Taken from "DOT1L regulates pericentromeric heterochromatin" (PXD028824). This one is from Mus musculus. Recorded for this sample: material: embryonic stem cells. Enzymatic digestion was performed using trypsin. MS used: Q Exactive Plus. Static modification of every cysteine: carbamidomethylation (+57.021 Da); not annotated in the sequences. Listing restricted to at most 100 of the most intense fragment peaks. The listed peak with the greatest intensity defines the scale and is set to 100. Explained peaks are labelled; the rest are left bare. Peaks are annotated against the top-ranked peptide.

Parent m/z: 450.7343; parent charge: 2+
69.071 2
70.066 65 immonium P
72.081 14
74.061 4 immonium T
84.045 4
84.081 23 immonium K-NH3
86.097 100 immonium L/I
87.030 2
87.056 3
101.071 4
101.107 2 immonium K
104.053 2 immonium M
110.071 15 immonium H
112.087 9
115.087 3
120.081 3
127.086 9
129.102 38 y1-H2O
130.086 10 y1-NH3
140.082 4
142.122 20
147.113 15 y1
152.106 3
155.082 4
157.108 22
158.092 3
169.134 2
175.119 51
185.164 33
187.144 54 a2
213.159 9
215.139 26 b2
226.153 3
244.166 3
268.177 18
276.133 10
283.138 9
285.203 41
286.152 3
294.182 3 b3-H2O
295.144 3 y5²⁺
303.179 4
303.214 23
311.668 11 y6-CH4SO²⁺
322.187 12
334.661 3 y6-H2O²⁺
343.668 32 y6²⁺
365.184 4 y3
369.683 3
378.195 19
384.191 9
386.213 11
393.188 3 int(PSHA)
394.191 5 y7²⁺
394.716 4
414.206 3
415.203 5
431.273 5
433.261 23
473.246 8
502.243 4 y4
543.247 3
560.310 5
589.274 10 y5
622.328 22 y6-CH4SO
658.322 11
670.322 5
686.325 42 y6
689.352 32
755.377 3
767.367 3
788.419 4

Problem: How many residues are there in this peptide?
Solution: Peptide length = 8 residues.

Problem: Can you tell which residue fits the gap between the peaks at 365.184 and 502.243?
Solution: Spacing 137.059 -> histidine (H), residue mass 137.059.

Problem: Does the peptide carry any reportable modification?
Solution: Yes: oxidation on M7.

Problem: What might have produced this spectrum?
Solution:
1. ITPSHAM(+15.99)K (prob. 0.99)

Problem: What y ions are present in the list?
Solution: y1, y3, y4, y5, y6 and y7.

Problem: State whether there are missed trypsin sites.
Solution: No missed cleavages.

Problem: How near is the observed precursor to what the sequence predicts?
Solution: Referenced to the computed m/z of 450.7340, the error is +0.6 ppm.